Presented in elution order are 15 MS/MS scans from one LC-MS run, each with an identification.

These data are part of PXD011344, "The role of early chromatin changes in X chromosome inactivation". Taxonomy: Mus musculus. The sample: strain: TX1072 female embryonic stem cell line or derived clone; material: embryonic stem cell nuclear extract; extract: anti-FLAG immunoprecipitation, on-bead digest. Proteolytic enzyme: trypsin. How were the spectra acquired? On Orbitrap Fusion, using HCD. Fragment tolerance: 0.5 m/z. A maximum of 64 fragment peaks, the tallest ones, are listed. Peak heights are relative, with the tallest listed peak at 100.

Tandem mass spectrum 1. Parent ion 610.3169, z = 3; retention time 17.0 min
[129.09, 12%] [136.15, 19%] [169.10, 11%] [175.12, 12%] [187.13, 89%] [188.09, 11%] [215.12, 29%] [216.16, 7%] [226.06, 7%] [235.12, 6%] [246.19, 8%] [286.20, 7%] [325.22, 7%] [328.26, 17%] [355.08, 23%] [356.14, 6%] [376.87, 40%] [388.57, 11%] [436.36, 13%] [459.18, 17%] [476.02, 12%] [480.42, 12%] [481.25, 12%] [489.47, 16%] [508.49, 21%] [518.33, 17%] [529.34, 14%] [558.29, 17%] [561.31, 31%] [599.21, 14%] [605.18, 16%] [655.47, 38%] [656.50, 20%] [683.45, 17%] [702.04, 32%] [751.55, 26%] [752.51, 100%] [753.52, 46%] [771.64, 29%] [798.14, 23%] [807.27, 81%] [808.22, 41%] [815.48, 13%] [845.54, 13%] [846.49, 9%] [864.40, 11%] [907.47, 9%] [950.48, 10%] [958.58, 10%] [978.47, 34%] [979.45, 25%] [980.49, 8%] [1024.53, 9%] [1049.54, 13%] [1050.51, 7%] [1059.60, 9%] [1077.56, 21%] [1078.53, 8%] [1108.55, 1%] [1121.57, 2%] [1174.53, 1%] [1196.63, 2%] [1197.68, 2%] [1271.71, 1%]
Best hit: AYMRNPSSAVPPPAGSVK (probable)
Modified residues: none; Calculated monoisotopic mass: 1827.9302 Da; Taxon: Mus musculus
Labelled peaks:
752.51  y_8
753.52  y_8 M+1
376.87  y_8^2
655.47  y_7
978.47  b_9
979.45  b_9 M+1
798.14  y_16^2
1077.56  b_10
656.50  y_7 M+1
136.15  Y immonium
558.29  y_6
328.26  y_7^2
129.09  y_1-18
907.47  b_8
246.19  y_2
1078.53  b_10 M+1
235.12  b_2
1174.53  b_11
1271.71  b_12

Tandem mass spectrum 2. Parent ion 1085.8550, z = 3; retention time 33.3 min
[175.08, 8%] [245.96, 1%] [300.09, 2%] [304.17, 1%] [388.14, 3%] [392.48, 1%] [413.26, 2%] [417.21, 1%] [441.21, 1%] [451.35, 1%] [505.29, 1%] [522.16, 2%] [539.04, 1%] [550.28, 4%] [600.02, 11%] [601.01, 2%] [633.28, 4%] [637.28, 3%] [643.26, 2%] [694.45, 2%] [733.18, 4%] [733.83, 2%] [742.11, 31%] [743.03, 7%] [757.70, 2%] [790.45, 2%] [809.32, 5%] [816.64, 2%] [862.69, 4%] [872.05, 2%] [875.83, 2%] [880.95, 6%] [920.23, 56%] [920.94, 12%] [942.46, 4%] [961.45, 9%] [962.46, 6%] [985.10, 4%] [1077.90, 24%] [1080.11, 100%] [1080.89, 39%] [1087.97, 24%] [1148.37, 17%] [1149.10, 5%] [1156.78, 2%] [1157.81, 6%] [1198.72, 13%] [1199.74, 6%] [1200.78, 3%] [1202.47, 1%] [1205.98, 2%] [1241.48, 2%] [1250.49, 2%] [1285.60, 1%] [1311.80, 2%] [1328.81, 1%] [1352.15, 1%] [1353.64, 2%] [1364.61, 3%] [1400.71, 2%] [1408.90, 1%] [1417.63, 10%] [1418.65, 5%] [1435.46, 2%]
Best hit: SSGRYHSADDILDAGLDQQQRPQYIHER (probable)
Modified residues: none; Calculated monoisotopic mass: 3254.5453 Da; Taxon: Mus musculus
Labelled peaks:
920.23  y_15^2
742.11  y_11^2
1148.37  y_19^2
1417.63  b_13
961.45  b_9
1157.81  b_21^2
962.46  b_9 M+1
1418.65  b_13 M+1
942.46  y_7
388.14  b_4
1353.64  y_23^2

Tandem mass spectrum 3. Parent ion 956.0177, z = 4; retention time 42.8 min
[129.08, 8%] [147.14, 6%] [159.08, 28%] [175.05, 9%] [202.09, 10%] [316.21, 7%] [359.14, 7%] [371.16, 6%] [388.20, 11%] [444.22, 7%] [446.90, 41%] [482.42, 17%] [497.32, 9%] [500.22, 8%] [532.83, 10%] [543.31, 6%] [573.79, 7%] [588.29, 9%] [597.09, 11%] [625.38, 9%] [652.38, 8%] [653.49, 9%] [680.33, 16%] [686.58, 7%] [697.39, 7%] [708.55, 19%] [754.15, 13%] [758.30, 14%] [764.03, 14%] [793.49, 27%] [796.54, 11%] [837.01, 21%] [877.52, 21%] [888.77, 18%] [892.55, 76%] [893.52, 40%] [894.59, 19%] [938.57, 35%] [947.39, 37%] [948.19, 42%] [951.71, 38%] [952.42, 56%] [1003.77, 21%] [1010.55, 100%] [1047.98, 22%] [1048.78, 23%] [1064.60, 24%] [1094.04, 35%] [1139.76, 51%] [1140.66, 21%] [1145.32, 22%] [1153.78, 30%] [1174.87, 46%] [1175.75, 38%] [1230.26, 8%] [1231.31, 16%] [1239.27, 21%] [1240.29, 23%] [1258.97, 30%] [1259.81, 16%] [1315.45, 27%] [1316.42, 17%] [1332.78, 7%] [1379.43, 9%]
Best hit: LSAEAAHLPHLRPLPESQPSSSPLLQTAPGIKGHQR (probable)
Modified residues: none; Calculated monoisotopic mass: 3820.0496 Da; Taxon: Mus musculus
Labelled peaks:
1010.55  y_28^3
892.55  y_8
446.90  y_8^2
893.52  y_8 M+1
951.71  parent-18^4
1094.04  y_30^3
1153.78  b_22^2
1258.97  b_24^2
1315.45  b_25^2
793.49  b_8
1064.60  y_10
1047.98  y_29^3
877.52  b_25^3
482.42  y_9^2
680.33  b_7
754.15  b_14^2
597.09  y_11^2
532.83  y_10^2
1379.43  b_26^2
625.38  y_5
653.49  y_12^2
175.05  y_1
497.32  y_4
652.38  a_7
444.22  a_5
543.31  b_6

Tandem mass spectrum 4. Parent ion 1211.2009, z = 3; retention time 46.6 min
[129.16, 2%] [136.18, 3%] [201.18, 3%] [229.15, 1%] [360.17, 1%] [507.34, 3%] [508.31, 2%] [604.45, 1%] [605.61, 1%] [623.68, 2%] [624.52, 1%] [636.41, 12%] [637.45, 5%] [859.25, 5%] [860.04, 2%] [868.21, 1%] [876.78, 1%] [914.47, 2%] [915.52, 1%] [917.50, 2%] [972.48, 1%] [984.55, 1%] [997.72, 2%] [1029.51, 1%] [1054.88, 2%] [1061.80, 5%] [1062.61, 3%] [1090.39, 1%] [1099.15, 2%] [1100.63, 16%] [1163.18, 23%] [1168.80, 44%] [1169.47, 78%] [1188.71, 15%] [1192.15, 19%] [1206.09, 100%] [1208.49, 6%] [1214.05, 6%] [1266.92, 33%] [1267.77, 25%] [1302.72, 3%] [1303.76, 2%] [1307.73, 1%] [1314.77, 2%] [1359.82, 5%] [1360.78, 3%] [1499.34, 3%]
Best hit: TGYGGGFNERENVEYIEREESDGEYDEFGRK (probable)
Modified residues: none; Calculated monoisotopic mass: 3630.5771 Da; Taxon: Mus musculus
Labelled peaks:
1266.92  b_22^2
1100.63  y_9
636.41  y_5
1061.80  y_17^2
1359.82  b_24^2
637.45  y_5 M+1
507.34  y_4
136.18  Y immonium
1302.72  y_11
129.16  y_1-18
914.47  y_7
917.50  y_22^3
1303.76  y_11 M+1
915.52  y_7 M+1

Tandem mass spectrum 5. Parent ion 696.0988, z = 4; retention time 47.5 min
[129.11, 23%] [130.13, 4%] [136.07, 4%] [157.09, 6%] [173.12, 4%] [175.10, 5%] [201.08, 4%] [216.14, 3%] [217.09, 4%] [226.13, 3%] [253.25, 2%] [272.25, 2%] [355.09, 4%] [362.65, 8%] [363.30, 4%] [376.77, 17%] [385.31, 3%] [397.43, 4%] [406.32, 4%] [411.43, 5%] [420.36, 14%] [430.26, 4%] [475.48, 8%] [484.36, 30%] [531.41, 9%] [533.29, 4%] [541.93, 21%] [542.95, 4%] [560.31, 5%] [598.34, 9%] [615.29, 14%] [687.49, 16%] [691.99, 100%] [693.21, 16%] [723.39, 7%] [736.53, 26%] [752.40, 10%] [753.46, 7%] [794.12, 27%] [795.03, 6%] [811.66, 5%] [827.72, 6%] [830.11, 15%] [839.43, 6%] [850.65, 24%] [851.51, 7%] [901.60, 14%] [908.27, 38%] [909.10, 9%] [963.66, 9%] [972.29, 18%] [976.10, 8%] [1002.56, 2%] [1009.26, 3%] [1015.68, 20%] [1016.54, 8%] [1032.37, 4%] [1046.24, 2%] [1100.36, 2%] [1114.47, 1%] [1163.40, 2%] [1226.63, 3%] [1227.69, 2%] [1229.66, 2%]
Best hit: LRDTEHSQDLDSALLRLEEEQQR (secure)
Modified residues: none; Calculated monoisotopic mass: 2780.3689 Da; Taxon: Mus musculus
Labelled peaks:
691.99  parent-18^4
908.27  y_15^2
484.36  b_8^2
794.12  y_13^2
736.53  y_12^2
850.65  y_14^2
541.93  b_9^2
1015.68  y_17^2
972.29  y_16^2
376.77  b_6^2
420.36  b_7^2
615.29  b_5
752.40  b_6
598.34  b_10^2 or b_5-17
839.43  b_7
157.09  y_1-18
175.10  y_1
560.31  y_4
385.31  b_3
216.14  y_3^2
253.25  b_2-17

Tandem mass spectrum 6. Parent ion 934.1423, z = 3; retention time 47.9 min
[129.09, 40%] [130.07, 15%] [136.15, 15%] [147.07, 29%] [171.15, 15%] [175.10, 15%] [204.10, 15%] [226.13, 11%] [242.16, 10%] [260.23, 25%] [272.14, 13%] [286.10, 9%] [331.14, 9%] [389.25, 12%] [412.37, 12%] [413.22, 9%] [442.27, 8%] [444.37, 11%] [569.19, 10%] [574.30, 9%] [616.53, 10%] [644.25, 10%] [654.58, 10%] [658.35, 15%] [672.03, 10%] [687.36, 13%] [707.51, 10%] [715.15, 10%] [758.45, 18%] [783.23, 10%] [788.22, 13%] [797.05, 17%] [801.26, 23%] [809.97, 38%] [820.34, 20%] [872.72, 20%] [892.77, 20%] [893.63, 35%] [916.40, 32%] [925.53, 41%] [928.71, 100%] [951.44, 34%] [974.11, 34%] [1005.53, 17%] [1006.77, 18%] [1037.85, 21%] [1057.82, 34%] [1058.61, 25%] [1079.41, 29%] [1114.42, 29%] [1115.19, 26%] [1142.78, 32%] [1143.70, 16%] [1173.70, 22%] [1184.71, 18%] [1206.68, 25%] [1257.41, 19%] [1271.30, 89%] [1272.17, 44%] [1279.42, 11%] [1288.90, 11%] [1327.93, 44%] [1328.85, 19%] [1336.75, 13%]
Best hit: VVSENSRQELASQAERAEELGQELK (secure)
Modified residues: none; Calculated monoisotopic mass: 2799.3999 Da; Taxon: Mus musculus
Labelled peaks:
928.71  b_17^2
1271.30  b_23^2
1327.93  b_24^2
129.09  y_1-18
951.44  y_17^2
1057.82  b_19^2
1142.78  b_21^2 or b_10
1114.42  b_20^2
147.07  y_1
260.23  y_2
1206.68  b_22^2
758.45  y_20^3
171.15  a_2
687.36  y_6
389.25  y_3
715.15  b_13^2
242.16  y_2-18
574.30  y_5
286.10  b_3

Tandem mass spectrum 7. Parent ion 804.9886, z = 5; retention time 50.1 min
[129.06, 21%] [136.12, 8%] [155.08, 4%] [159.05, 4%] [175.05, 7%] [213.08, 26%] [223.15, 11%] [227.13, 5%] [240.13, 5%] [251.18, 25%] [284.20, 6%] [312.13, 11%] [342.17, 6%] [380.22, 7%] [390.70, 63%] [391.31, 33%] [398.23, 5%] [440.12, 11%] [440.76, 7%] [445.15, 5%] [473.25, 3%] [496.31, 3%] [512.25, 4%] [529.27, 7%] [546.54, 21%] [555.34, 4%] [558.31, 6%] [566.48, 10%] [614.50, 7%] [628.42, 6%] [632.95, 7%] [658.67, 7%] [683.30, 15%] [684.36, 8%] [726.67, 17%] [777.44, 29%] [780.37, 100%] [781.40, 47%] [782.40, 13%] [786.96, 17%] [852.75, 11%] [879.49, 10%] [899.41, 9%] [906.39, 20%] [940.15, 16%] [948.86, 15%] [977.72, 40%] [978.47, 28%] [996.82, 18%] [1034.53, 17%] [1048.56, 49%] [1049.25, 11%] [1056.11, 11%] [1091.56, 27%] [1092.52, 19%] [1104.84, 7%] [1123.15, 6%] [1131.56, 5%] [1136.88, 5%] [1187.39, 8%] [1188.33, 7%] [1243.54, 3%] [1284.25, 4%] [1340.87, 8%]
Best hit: HLESFYEKPPPGFIKEDETKPEDCIPDVPGNEHAR (secure)
Modified residues: none; Calculated monoisotopic mass: 4019.9000 Da; Taxon: Mus musculus
Labelled peaks:
780.37  y_7
390.70  y_7^2
1048.56  b_27^3
781.40  y_7 M+1
977.72  b_25^3
777.44  b_6
1091.56  y_10
251.18  b_2
546.54  y_10^2
906.39  b_7
1092.52  y_10 M+1
996.82  y_27^3
1034.53  b_8
683.30  y_6
223.15  a_2
879.49  y_8
566.48  b_9^2
899.41  y_24^3 or b_23-18^3
1187.39  b_20^2
136.12  Y immonium
684.36  y_6 M+1
175.05  y_1
380.22  b_3
1123.15  b_19^2
342.17  y_6^2
1131.56  b_9
512.25  y_4

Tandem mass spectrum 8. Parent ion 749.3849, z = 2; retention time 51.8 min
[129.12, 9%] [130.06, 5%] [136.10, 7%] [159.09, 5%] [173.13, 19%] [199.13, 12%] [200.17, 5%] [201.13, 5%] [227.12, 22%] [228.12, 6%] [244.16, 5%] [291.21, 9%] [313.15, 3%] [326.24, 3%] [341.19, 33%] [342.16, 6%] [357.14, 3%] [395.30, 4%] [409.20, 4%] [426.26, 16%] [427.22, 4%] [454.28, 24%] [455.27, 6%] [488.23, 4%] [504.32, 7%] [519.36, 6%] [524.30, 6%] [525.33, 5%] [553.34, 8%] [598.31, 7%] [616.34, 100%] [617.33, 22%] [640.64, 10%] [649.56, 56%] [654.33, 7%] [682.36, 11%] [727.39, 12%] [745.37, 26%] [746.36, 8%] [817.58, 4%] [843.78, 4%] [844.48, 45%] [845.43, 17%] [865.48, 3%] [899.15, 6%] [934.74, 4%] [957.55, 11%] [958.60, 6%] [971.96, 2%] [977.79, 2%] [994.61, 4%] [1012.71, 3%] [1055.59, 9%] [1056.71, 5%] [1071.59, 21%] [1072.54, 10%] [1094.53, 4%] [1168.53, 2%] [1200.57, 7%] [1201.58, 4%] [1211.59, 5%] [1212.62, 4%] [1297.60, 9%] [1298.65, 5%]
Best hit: SLPENIVEPPMSGK (secure)
Modified residues: none; Calculated monoisotopic mass: 1496.7545 Da; Taxon: Mus musculus
Labelled peaks:
616.34  y_6
649.56  y_12^2
844.48  y_8
745.37  y_7
617.33  y_6 M+1
1071.59  y_10
173.13  a_2
845.43  y_8 M+1
727.39  y_7-18
957.55  y_9
1072.54  y_10 M+1
129.12  y_1-18
1297.60  y_12
291.21  y_3
746.36  y_7 M+1
654.33  b_6
598.31  y_6-18
1200.57  y_11
519.36  y_5
958.60  y_9 M+1
524.30  b_5-17
201.13  b_2
1298.65  y_12 M+1
427.22  b_4
1201.58  y_11 M+1
409.20  b_4-18
865.48  b_8-17

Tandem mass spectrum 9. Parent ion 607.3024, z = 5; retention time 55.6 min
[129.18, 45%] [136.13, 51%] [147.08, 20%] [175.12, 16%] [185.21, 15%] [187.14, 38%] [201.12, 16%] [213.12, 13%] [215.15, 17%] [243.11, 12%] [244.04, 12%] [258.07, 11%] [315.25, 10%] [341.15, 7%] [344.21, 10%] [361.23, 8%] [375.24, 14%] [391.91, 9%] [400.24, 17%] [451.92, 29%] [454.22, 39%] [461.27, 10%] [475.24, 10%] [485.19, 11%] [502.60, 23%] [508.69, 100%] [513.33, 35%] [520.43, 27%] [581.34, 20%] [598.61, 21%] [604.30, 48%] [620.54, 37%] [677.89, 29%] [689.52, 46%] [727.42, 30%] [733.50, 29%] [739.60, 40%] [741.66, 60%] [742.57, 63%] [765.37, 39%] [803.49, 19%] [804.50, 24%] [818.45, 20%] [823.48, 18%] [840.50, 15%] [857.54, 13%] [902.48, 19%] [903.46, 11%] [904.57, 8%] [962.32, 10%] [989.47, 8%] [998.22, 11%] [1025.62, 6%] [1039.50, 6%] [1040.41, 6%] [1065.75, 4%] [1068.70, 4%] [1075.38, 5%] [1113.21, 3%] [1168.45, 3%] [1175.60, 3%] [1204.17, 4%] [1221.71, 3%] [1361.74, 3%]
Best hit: DRQLLDKIKNYYENAEHHDAGFSIR (probable)
Modified residues: none; Calculated monoisotopic mass: 3031.4900 Da; Taxon: Mus musculus
Labelled peaks:
741.66  y_13^2 or b_6
136.13  Y immonium
765.37  y_7
620.54  y_11^2
513.33  b_4
451.92  y_8^2 or y_12^3
520.43  y_9^2
902.48  y_8
823.48  y_14^2
400.24  b_3
175.12  y_1
840.50  b_13^2
375.24  y_3
244.04  a_2
903.46  y_8 M+1
962.32  y_16^2
1039.50  y_9
1204.17  y_20^2
1168.45  y_10
1221.71  y_11-18

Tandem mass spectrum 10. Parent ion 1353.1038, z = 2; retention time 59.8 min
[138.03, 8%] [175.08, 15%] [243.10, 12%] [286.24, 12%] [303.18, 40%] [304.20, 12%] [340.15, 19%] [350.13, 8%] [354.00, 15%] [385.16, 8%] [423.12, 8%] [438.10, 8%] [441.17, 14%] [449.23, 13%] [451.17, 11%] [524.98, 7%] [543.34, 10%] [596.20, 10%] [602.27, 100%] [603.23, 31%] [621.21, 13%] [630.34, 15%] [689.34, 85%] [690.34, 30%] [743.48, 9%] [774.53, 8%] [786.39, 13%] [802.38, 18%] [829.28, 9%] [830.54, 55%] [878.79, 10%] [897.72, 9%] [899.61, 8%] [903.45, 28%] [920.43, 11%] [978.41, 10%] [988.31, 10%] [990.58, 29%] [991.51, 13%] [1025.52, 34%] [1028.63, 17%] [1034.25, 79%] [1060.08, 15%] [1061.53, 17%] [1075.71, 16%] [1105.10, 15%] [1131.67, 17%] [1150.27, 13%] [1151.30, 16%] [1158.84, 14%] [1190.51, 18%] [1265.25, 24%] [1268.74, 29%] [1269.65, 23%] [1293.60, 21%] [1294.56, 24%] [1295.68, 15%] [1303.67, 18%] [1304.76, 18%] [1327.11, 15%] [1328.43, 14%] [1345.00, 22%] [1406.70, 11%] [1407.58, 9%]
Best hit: FSDTSTPQNTGYLCEASTLSPSDQR (secure)
Modified residues: none; Calculated monoisotopic mass: 2704.1923 Da; Taxon: Mus musculus
Labelled peaks:
602.27  y_5
689.34  y_6
1034.25  y_19^2
303.18  y_2
603.23  y_5 M+1
690.34  y_6 M+1
990.58  y_9
903.45  y_8
1293.60  y_12
802.38  y_7
1190.51  y_11
1061.53  y_10
175.08  y_1
991.51  y_9 M+1
621.21  b_6-18
286.24  y_2-17
1406.70  y_13
451.17  b_4
978.41  b_9
1407.58  y_13 M+1
423.12  a_4
350.13  b_3

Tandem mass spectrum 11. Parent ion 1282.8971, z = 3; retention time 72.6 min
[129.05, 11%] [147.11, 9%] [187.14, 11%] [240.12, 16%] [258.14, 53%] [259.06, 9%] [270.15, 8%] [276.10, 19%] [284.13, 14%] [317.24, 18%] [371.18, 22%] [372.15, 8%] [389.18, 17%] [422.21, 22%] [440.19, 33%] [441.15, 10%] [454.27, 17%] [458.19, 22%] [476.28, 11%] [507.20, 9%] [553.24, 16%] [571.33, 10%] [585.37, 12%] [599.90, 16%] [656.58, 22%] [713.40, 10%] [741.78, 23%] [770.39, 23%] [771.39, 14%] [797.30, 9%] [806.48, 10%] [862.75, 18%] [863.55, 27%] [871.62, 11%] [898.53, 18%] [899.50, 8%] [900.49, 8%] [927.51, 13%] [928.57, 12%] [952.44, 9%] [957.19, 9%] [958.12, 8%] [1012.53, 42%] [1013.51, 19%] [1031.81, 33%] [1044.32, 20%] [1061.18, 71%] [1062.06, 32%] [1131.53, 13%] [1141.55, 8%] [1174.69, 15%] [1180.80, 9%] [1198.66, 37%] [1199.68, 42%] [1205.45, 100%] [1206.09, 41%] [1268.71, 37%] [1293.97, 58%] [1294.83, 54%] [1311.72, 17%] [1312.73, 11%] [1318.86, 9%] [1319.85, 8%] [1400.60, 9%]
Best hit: SSTLSLCCGGSNTNSSSSSSSGNMEGLLWNQGQMHGLK (secure)
Modified residues: none; Calculated monoisotopic mass: 3845.6713 Da; Taxon: Mus musculus
Labelled peaks:
258.14  b_3-18
1012.53  y_9
1198.66  y_10
1268.71  b_27^2
770.39  y_7
458.19  b_5-18
656.58  y_11^2
371.18  b_4-18
1044.32  y_19^2 or b_23-18^2
276.10  b_3
1013.51  y_9 M+1
317.24  y_3
898.53  y_8
389.18  b_4
454.27  y_4
1311.72  y_11
599.90  y_10^2
1174.69  y_22^2 or b_25-18^2
771.39  y_7 M+1
585.37  y_5
129.05  y_1-18
1312.73  y_11 M+1
871.62  y_15^2
476.28  b_5
571.33  b_6-18
713.40  y_6
957.19  y_17^2
147.11  y_1
1318.86  y_25^2
372.15  b_4-18 M+1
899.50  y_8 M+1

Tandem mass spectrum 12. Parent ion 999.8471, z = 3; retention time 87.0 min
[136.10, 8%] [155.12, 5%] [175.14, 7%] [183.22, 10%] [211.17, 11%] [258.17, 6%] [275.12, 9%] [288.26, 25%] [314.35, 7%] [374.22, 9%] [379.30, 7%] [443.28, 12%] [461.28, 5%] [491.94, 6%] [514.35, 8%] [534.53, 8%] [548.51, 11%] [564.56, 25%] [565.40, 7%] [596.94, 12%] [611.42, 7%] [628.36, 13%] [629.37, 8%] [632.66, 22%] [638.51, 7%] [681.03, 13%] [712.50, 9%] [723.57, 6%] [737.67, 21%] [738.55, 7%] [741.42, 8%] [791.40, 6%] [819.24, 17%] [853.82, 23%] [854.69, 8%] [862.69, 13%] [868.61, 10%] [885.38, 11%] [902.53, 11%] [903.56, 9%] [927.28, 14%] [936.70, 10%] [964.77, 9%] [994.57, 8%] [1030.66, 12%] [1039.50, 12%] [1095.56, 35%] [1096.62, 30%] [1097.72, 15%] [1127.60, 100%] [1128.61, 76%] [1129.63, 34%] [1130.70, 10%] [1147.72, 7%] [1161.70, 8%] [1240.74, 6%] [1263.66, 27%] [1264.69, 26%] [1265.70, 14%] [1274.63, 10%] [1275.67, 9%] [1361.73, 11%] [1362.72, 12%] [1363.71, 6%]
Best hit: HHPQQLSGPLPAPLYSFPGASCPVLDLR (secure)
Modified residues: none; Calculated monoisotopic mass: 2996.5331 Da; Taxon: Mus musculus
Labelled peaks:
1127.60  y_11
1128.61  y_11 M+1
1095.56  b_10
1096.62  b_10 M+1
1263.66  b_12
1264.69  b_12 M+1
288.26  y_2
564.56  y_11^2
632.66  b_12^2
737.67  b_14^2
819.24  b_15^2 or y_15^2
681.03  b_13^2
862.69  b_16^2
628.36  b_5
1030.66  y_10
1039.50  b_20-18^2
596.94  b_11^2
443.28  b_8^2
1361.73  y_13
885.38  b_8
902.53  y_8
548.51  b_10^2
1274.63  y_12
1275.67  y_12 M+1
275.12  b_2
712.50  y_6
741.42  b_6
136.10  Y immonium
175.14  y_1
611.42  b_5-17
1240.74  y_24-18^2

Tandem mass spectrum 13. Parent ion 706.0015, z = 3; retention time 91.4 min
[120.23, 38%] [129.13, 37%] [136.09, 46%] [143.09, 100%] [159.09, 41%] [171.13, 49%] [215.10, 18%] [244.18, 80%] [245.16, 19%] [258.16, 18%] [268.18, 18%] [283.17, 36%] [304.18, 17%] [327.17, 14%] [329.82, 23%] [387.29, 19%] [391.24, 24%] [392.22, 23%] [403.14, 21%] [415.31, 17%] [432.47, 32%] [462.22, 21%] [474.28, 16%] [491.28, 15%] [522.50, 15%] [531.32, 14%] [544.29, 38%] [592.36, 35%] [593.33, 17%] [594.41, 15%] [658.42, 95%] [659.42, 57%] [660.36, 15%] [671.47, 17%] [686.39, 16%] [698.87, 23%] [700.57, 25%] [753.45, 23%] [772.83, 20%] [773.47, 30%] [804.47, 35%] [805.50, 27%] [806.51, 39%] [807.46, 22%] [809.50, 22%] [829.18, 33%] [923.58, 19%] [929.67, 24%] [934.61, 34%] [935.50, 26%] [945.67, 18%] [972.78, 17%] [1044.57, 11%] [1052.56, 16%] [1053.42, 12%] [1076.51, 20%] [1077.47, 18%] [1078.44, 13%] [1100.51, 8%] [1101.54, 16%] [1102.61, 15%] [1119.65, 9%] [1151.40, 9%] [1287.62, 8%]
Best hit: AVSSFFSGSCVPCADPVAFPK (probable)
Modified residues: none; Calculated monoisotopic mass: 2114.9805 Da
Labelled peaks:
143.09  a_2
658.42  y_6
244.18  y_2
171.13  b_2
544.29  y_5-17
120.23  F immonium
129.13  y_1-18
773.47  y_7
391.24  y_3
329.82  y_6^2
462.22  y_4
387.29  y_7^2
258.16  b_3
474.28  b_5-18 or y_9^2
327.17  b_4-18
1044.57  y_10

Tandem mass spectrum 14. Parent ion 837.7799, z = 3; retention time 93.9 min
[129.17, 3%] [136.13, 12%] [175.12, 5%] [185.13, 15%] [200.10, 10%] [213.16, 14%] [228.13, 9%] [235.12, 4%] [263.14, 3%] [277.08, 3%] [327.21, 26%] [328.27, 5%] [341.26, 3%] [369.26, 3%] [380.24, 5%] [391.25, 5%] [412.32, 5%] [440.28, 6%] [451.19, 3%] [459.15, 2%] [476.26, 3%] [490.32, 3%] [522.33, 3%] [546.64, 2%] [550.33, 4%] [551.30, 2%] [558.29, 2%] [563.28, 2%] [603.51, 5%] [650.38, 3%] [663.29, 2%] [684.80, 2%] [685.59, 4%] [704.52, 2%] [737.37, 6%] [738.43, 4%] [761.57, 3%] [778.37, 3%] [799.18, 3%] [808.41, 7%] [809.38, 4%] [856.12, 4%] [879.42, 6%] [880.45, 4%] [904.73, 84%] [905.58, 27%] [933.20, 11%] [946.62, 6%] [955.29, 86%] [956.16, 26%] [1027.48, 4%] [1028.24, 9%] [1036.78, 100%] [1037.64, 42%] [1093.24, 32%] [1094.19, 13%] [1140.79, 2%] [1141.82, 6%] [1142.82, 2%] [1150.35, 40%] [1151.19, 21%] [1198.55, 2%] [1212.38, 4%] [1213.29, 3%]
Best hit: VLNLYTPVNEFEERVSVSFIR (secure)
Modified residues: none; Calculated monoisotopic mass: 2510.3169 Da; Taxon: Mus musculus
Labelled peaks:
1036.78  y_17^2
955.29  y_16^2
904.73  y_15^2
1150.35  y_19^2
1093.24  y_18^2
327.21  b_3
185.13  a_2
213.16  b_2
136.13  Y immonium
440.28  b_4
175.12  y_1
856.12  y_14^2
522.33  y_4
684.80  y_11^2
704.52  b_6

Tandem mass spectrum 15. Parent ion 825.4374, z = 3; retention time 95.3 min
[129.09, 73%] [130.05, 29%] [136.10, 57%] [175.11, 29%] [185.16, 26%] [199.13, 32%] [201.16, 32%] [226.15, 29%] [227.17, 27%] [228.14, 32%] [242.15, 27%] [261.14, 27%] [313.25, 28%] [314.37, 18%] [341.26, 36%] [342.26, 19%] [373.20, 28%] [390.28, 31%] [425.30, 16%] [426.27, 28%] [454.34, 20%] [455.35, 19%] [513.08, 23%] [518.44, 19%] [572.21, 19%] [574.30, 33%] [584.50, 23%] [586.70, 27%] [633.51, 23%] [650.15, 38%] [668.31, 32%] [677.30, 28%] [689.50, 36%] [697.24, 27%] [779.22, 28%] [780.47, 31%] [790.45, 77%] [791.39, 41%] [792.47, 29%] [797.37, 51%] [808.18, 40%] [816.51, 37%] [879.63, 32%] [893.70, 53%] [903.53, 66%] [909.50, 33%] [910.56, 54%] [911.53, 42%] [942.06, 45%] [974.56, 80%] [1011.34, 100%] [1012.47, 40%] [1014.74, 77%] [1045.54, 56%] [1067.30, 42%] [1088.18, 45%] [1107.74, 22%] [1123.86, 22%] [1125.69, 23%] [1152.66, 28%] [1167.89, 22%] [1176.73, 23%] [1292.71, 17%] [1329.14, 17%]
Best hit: GLGILSLKQQEMMAALTDAIQDK (secure)
Modified residues: none; Calculated monoisotopic mass: 2473.2920 Da; Taxon: Mus musculus
Labelled peaks:
1011.34  y_18^2
974.56  y_9
790.45  y_7
129.09  y_1-18
903.53  y_8
1045.54  y_10
910.56  b_9
893.70  b_17^2
942.06  b_18-18^2
791.39  y_7 M+1
650.15  b_12^2
341.26  b_4
689.50  y_6
574.30  y_5
228.14  b_3
390.28  y_3
313.25  a_4
1152.66  y_21^2
373.20  y_3-17
1176.73  y_11
584.50  b_11^2
454.34  b_5